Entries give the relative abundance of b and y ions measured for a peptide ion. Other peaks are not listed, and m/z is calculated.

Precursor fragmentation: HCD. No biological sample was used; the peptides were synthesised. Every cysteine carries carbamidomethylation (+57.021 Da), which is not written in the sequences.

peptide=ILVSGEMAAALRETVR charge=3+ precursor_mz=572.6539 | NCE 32
mass=175.119, height=5 <y1> / mass=227.175, height=23 <b2>
mass=493.791, height=2 <y9²⁺> / mass=559.311, height=6 <y10²⁺>
mass=623.832, height=2 <y11²⁺> / mass=652.343, height=16 <y12²⁺>
mass=695.859, height=64 <y13²⁺> / mass=745.393, height=100 <y14²⁺>
mass=801.935, height=18 <y15²⁺>

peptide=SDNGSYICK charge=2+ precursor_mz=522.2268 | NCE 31
mass=147.113, height=26 <y1> / mass=203.066, height=52 <b2>
mass=307.143, height=100 <y2> / mass=317.109, height=3 <b3>
mass=364.176, height=2 <y6²⁺> / mass=374.131, height=4 <b4>
mass=420.228, height=36 <y3> / mass=583.291, height=41 <y4>
mass=670.323, height=25 <y5> / mass=727.344, height=58 <y6>
mass=737.310, height=8 <b7> / mass=841.387, height=56 <y7>
mass=897.341, height=2 <b8> / mass=956.414, height=8 <y8>

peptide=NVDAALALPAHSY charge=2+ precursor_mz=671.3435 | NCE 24
mass=182.081, height=18 <y1> / mass=214.119, height=35 <b2>
mass=269.113, height=3 <y2> / mass=400.183, height=20 <b4>
mass=406.172, height=9 <y3> / mass=471.220, height=31 <b5>
mass=477.209, height=1 <y4> / mass=537.291, height=1 <b11²⁺>
mass=574.262, height=100 <y5> / mass=584.304, height=20 <b6>
mass=655.341, height=24 <b7> / mass=687.346, height=46 <y6>
mass=758.383, height=53 <y7> / mass=768.425, height=16 <b8>
mass=871.467, height=36 <y8> / mass=942.504, height=21 <y9>
mass=1013.541, height=11 <y10> / mass=1128.568, height=40 <y11>

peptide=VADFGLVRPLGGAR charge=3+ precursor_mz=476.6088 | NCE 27
mass=171.113, height=13 <b2> / mass=286.140, height=8 <b3>
mass=363.722, height=2 <y7²⁺> / mass=413.256, height=5 <y8²⁺>
mass=469.798, height=4 <y9²⁺> / mass=498.309, height=29 <y10²⁺>
mass=570.336, height=3 <y6> / mass=571.843, height=39 <y11²⁺>
mass=629.357, height=100 <y12²⁺> / mass=664.875, height=62 <y13²⁺>